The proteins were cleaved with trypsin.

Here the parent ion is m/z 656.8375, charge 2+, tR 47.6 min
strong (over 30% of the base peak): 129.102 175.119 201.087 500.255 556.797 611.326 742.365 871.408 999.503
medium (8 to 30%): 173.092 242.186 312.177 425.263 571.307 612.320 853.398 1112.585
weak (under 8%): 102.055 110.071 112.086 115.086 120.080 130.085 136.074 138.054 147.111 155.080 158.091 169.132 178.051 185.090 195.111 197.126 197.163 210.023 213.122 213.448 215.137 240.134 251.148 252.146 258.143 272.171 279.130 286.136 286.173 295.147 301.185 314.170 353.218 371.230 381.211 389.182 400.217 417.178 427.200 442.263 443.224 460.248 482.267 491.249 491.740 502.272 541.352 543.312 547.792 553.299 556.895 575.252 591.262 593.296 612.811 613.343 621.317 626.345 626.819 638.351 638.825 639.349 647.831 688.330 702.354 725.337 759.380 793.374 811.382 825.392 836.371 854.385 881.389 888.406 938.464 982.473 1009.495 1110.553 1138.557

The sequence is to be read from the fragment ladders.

Taking the precursor at m/z 656.8375 with its charge of 2+, we get a neutral mass of 1311.660 Da.

y ladder from the C-terminus, baseline water + proton = 19.018:
y1 175.119: +156.101 = R
y2 312.177: +137.058 = H
y3 425.263: +113.086 = L/I
y? 611.326: +186.063 = a mass that would fit W, or A + D, or E + G
y? 742.365: +131.039 = M
y? 871.408: +129.043 = E
y? 999.503: +128.095 = K
y? 1112.585: +113.082 = L/I
What is left from the last y ion to MH+: 200.08 = a mass that would fit A + E

b ions in order from the N-terminus, measured from a proton (1.007):
b2 201.087: +200.080 = a mass that would fit A + E
b3 314.170: +113.083 = L/I
b4 442.263: +128.093 = K
b5 571.307: +129.044 = E
b6 702.354: +131.047 = M
b8 888.406: +186.052 = a mass that would fit A + D, or E + G
b10 1138.557: +250.151 = a mass that would fit H + L/I
What is left from the last b ion to MH+ less water: 156.10 = R

These steps get as far as <200.080>LKEM<186.052>LHR, leaving the gaps open. L = Leu or Ile.

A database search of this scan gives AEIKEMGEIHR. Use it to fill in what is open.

Gap 200.080 -> AE (200.080)
Gap 186.052 -> GE (186.064)
The whole peptide comes to 1311.661 Da, against 1311.660 measured.

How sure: firm, 99%
Annotated peaks: 871.408 is y7; 742.365 is y6; 999.503 is y8; 500.255 is y8 2+; 201.087 is b2; 611.326 is y5; 556.797 is y9 2+; 175.119 is y1; 242.186 is internal IK; 173.092 is a2; 1112.585 is y9; 571.307 is b5; 425.263 is y3; 312.177 is y2; 853.398 is y7-H2O; 314.170 is b3; 240.134 is internal KE-H2O; 647.831 is parent-H2O 2+; 553.299 is b5-H2O; 621.317 is y10 2+; 110.071 is Imm-H; 371.230 is internal EIK; 1138.557 is b10; 491.740 is y8-NH3 2+; 702.354 is b6; 102.055 is Imm-E; 854.385 is y7-NH3; 982.473 is y8-NH3; 295.147 is y2-NH3; 258.143 is internal KE; 353.218 is internal EIK-H2O; 547.792 is y9-H2O 2+; 158.091 is y1-NH3; 725.337 is y6-NH3; 286.173 is a3; 502.272 is internal IKEM; 112.086 is Imm-R-NH3; 612.811 is y10-NH3 2+; 1110.553 is a10; 543.312 is a5; 442.263 is b4; 427.200 is y7-H2O 2+; 491.249 is y8-H2O 2+; 251.148 is internal IH; 389.182 is internal KEM; 888.406 is b8